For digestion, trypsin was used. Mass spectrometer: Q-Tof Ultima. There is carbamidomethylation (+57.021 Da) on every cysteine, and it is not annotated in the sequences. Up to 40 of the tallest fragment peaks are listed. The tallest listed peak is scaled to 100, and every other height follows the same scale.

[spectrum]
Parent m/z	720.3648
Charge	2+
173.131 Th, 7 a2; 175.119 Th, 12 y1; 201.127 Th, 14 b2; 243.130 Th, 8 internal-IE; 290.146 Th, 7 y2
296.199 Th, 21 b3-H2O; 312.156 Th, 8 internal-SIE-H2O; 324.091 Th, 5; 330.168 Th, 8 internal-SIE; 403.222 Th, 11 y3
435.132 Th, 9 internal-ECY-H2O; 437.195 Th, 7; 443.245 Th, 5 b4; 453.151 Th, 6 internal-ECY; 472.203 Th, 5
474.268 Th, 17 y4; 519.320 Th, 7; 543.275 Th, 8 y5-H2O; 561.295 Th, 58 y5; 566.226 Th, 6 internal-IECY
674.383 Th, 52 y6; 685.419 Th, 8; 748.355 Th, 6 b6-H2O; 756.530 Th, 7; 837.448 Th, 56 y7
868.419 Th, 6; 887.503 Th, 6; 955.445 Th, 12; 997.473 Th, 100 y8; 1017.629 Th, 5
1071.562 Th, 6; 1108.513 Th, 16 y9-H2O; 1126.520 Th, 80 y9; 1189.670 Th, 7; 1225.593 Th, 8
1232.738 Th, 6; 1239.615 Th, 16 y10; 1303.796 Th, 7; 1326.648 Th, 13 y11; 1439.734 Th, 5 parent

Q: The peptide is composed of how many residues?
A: Its length is 12 residues.

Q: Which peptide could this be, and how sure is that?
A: LSIECYLSALDR
Probability: 99%

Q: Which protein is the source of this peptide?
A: Hydroxymethylglutaryl-CoA synthase (HMGCS1, A0A671Y364), residues 220 to 231.

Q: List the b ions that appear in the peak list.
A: b2 and b4.

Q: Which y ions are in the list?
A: y1, y2, y3, y4, y5, y6, y7, y8, y9, y10 and y11.